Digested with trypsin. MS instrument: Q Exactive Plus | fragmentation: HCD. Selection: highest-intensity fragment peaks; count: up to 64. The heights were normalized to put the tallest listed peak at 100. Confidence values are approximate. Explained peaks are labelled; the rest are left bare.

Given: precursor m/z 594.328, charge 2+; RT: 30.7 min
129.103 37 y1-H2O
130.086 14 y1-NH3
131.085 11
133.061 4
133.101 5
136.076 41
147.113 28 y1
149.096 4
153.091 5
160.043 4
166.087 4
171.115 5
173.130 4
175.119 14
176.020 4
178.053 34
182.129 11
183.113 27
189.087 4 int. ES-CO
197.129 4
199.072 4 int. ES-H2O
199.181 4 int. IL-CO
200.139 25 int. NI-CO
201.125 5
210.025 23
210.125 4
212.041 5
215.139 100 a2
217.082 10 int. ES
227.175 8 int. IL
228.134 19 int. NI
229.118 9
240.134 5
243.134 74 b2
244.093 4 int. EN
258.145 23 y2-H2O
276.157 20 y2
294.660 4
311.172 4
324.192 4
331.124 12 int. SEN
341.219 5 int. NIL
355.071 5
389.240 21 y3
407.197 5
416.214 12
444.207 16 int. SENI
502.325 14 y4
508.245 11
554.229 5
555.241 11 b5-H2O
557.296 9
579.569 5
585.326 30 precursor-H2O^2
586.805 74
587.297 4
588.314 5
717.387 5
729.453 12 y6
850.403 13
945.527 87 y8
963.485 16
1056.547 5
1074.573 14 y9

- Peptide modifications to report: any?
  Nope.

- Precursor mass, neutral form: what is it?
  A neutral mass of 1186.641 Da follows from (m/z − 1.00728) × 2.

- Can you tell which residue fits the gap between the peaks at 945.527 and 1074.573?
  The spacing of 129.046 matches glutamate (E), whose residue mass is 129.043.

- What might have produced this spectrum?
  LESENILIEK
Conf.: near certain, 99%

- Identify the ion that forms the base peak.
  m/z 215.139 corresponds to a2, i.e. the first 2 residues (LE), charge 1+, minus CO.